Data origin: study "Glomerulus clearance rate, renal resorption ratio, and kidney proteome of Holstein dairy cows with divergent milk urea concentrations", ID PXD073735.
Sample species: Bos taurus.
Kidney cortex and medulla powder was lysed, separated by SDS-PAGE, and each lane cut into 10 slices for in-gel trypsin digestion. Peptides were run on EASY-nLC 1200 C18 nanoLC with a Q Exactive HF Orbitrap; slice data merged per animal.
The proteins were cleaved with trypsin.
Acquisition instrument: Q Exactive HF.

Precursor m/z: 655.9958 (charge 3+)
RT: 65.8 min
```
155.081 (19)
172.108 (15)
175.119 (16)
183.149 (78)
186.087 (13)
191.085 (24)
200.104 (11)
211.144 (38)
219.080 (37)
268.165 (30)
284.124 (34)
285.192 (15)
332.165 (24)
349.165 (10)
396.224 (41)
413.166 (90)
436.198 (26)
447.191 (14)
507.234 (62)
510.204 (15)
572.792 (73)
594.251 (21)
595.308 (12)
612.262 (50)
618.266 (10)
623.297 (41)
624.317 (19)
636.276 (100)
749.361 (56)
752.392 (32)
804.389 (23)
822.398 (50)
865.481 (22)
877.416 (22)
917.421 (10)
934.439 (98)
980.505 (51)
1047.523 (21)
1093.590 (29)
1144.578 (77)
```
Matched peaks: 175.119 y1 +R; 349.165 y2 +C[+71.0371]; 436.198 y3 +S; 507.234 y4 +A; 636.276 y5 +E; 749.361 y6 +L; 877.416 y7 +Q; 934.439 y8 +G; 1047.523 y9 +L; 1144.578 y10 +P; 572.792 y10++; 200.104 b2 +QA; 612.262 b6; 822.398 b8 +PI; 618.266 y5-H2O; 917.421 y8-NH3; 594.251 b6-H2O; 804.389 b8-H2O; 172.108 a2; 155.081 int PG; 183.149 int PI-CO; 186.087 int GQ; 211.144 int PI; 268.165 int PLG; 284.124 int PGE; 396.224 int PLGQ; 413.166 int PGEE
What it could be:
* QAPGEEPIPLGQLEASC[+71.0371]R (0.99)
Monoisotopic mass: 1964.9626 Da | Explained intensity: 77% | Cleavages seen: 12 of 17 | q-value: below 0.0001 | Source protein: Dipeptidase 1 (DPEP1, Q3SZM7) | Protein's organism: Bos taurus | Observed mass: 1964.966 Da | Order not shown by the fragments: Q1-A2, P3-E6, P7-I8
Apparently also in the isolation window: M[+15.9949]ALDIEIATYR, 2+, precursor 656.33. Ions: 219.080 b2; 332.165 b3; 447.191 b4; 752.392 y6; 865.481 y7; 980.505 y8; 1093.590 y9